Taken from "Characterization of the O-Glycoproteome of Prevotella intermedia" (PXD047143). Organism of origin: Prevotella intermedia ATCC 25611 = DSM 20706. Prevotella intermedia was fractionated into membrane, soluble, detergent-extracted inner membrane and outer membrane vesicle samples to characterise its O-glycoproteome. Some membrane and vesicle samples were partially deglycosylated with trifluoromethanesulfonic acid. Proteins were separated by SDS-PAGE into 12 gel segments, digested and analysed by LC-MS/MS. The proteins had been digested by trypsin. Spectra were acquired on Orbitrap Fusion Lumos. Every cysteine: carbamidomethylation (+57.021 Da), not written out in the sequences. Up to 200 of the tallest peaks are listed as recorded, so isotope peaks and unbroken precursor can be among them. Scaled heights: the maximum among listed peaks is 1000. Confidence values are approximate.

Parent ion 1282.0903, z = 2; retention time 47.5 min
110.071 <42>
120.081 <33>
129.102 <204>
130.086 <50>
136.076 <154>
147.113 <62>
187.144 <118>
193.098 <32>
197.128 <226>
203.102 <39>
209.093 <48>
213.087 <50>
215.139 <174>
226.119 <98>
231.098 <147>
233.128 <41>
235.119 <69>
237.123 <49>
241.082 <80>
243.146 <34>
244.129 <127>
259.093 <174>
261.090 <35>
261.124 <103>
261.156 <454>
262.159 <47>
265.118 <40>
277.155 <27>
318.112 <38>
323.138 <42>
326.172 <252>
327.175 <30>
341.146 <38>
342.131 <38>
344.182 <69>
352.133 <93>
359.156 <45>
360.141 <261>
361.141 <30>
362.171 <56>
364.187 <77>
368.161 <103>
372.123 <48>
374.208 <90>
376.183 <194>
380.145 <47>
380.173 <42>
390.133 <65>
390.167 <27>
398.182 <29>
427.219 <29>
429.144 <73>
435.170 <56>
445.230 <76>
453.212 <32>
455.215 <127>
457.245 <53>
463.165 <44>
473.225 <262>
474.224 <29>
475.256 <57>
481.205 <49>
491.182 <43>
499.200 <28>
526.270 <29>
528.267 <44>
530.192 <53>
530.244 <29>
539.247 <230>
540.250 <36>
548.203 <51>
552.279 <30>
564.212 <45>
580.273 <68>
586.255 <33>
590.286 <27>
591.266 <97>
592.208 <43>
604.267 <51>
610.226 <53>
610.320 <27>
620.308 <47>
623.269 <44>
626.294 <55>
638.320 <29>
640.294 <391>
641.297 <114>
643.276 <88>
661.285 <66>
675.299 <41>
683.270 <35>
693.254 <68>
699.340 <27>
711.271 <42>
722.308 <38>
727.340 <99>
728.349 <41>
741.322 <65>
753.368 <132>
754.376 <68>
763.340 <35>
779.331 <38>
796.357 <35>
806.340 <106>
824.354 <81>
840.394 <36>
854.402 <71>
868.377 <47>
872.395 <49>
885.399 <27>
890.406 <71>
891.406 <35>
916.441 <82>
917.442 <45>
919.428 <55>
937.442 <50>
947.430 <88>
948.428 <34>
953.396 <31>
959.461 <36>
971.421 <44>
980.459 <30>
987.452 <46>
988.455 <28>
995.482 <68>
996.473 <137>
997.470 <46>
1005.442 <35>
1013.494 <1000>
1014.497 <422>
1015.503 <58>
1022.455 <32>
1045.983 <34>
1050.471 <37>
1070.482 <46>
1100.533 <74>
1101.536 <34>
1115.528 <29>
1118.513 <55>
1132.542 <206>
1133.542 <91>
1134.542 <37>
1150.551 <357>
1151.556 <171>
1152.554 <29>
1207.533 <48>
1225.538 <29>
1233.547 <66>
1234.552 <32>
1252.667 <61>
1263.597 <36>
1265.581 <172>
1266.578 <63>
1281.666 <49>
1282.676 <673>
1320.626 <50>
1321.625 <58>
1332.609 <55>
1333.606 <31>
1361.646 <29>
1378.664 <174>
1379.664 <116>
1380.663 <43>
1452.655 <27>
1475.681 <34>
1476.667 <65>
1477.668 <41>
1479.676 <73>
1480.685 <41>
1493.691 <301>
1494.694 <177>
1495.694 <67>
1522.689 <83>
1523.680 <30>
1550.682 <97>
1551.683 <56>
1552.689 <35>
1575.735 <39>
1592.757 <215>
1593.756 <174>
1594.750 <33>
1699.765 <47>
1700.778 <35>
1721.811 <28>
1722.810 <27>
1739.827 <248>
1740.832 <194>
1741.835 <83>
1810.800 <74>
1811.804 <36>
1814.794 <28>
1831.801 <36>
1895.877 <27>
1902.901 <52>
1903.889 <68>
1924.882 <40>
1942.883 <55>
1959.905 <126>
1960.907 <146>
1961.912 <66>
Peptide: LTEEMGYFVDLDHPYITYDNK
Posterior probability: 99%
Modifications: none
Chemical formula: C117H167N25O38S
Calculated mass: 2562.1625 Da
Precursor error: +1.4 ppm
Cleavages seen: 20 of 20
Protein's organism: Prevotella intermedia
Order taken from the database: none
Peak identities:
ion	m/z
Imm-H	110.07
Imm-F	120.08
y1-H2O	129.10
y1-NH3	130.09
Imm-Y	136.08
y1	147.11
a2	187.14
b2-H2O	197.13
internal-TE-CO	203.10
internal-TE-H2O	213.09
b2	215.14
internal-TE	231.10
internal-PY-CO	233.13
internal-HP	235.12
internal-TY-CO	237.12
internal-EE-H2O	241.08
y2-H2O	243.15
y2-NH3	244.13
internal-EE	259.09
internal-EM	261.09
internal-PY	261.12
y2	261.16
y2 13C	262.16
internal-TY	265.12
internal-YI	277.16
internal-EMG	318.11
b3-H2O	326.17
b3-H2O 13C	327.18
internal-TEE-H2O	342.13
b3	344.18
internal-MGY	352.13
y3-NH3	359.16
internal-TEE	360.14
internal-TEE 13C	361.14
internal-FVD	362.17
internal-GYF	368.16
internal-EEM-H2O	372.12
internal-PYI	374.21
y3	376.18
internal-TYD	380.15
internal-EEM	390.13
internal-HPY	398.18
a4	445.23
b4-H2O	455.22
b4	473.23
b4 13C	474.22
internal-FVDL	475.26
internal-DLDH	481.21
internal-TEEM	491.18
internal-MGYF	499.20
y4	539.25
y4 13C	540.25
b5-H2O	586.26
b5	604.27
y5-NH3	623.27
internal-PYITY	638.32
y5	640.29
y5 13C	641.30
b6-H2O	643.28
b6	661.29
a7	796.36
b7-H2O	806.34
b7	824.35
y7	916.44
y7 13C	917.44
b8	971.42
y16++	980.46
y8-H2O	995.48
y8-NH3	996.47
y8-NH3 13C	997.47
y8	1013.49
y8 13C	1014.50
y8 13C2	1015.50
y17++	1045.98
b9	1070.48
y9-H2O	1132.54
y9-H2O 13C	1133.54
y9-H2O 13C2	1134.54
y9	1150.55
y9 13C	1151.56
y9 13C2	1152.55
y20++	1225.54
y10	1265.58
y10 13C	1266.58
y11-NH3	1361.65
y11	1378.66
y11 13C	1379.66
y11 13C2	1380.66
y12-H2O	1475.68
y12-NH3	1476.67
y12-NH3 13C	1477.67
y12	1493.69
y12 13C	1494.69
y12 13C2	1495.69
a13	1522.69
a13 13C	1523.68
b13	1550.68
b13 13C	1551.68
b13 13C2	1552.69
y13-NH3	1575.74
y13	1592.76
y13 13C	1593.76
y13 13C2	1594.75
y14-H2O	1721.81
y14-H2O 13C	1722.81
y14	1739.83
y14 13C	1740.83
y14 13C2	1741.84
b15	1810.80
b15 13C	1811.80
y15	1902.90
y15 13C	1903.89
y16-NH3	1942.88
y16	1959.91
y16 13C	1960.91
y16 13C2	1961.91